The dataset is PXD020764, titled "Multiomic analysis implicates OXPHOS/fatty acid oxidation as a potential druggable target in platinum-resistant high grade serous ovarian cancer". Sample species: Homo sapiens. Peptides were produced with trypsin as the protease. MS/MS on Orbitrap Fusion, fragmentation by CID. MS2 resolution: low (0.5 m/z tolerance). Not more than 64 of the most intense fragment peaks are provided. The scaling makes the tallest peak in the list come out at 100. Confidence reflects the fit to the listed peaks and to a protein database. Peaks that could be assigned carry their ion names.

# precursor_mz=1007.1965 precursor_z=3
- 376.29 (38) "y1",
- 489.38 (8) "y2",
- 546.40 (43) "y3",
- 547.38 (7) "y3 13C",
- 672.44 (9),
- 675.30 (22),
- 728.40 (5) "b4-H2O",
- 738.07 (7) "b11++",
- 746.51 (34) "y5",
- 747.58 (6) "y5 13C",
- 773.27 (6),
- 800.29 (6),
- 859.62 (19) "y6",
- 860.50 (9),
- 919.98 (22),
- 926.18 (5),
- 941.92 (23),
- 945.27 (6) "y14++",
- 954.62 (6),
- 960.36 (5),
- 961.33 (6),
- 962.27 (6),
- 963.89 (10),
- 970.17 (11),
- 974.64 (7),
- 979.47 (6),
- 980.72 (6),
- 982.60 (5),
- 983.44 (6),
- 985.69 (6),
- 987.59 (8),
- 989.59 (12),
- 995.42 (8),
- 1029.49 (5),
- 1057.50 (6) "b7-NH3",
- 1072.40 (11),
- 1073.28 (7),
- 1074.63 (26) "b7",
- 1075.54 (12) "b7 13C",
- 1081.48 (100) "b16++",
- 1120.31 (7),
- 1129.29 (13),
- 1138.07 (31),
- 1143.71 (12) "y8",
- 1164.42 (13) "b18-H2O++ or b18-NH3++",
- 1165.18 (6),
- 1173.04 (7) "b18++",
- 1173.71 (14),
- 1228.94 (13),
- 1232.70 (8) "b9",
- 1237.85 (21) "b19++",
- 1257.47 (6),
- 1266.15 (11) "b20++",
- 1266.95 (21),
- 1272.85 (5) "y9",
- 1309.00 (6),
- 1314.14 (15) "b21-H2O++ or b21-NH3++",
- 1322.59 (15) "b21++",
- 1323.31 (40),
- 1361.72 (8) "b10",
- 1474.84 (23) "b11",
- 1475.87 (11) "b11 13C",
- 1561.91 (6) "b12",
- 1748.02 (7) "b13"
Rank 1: (+229.16)-WNTDNTLGTEISWENK(+42.01)LAEGLK(+229.16) 99%
Theoretical neutral mass: 3018.5704 Da; Error: -0.9 ppm; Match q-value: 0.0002; Organism: Homo sapiens